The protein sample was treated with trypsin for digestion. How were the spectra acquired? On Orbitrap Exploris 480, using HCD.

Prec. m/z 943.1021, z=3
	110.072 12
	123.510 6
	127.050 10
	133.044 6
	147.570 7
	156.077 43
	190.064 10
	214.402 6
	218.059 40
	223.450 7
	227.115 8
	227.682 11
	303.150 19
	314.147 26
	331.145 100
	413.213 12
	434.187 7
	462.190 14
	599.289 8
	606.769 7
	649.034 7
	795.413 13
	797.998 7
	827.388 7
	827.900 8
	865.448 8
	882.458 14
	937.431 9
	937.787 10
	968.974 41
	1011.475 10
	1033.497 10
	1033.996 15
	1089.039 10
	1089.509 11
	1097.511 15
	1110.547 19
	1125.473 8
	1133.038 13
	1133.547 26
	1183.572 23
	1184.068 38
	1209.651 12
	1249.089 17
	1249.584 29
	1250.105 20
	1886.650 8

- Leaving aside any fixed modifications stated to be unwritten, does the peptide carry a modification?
  Yes, this peptide carries carbamidomethylation on C1.

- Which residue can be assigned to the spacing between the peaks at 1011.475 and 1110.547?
  That is a gap of 99.072, so it matches valine (V) (residue mass 99.068).

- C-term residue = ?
  H, histidine.

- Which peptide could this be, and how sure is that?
  C[Carbamidomethyl]GLMTAQEPWSGHYVVESPVWVSAH, high, 99%

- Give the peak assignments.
  331.145 [b3]; 156.077 [y1]; 968.974 [y17++]; 218.059 [b2]; 1184.068 [y21++ M+1]; 1249.584 [y22++ M+1]; 314.147 [y3]; 1133.547 [y20++ M+1]; 1183.572 [y21++]; 1110.547 [y10]; 303.150 [a3]; 1249.089 [y22++]; 1033.996 [y18++ M+1]; 1097.511 [y19++]; 462.190 [b4]; 882.458 [y8]; 1133.038 [y20++]; 795.413 [y7]; 413.213 [y4]; 110.072 [imm(H)]; 190.064 [a2]; 1011.475 [y9]; 1033.497 [y18++]; 937.431 [precursor-NH3+++]; 227.115 [y2]; 599.289 [y5]; 133.044 [a1]

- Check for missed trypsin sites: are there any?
  No missed cleavages.

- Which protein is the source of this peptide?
  Galactocerebrosidase (GALC, P54803), residues 322 to 346.

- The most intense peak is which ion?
  At m/z 331.145: b3, corresponding to the first 3 residues (CGL), charge 1+.

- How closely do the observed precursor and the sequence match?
  By calculation the m/z is 943.1037, which means an error of -1.7 ppm.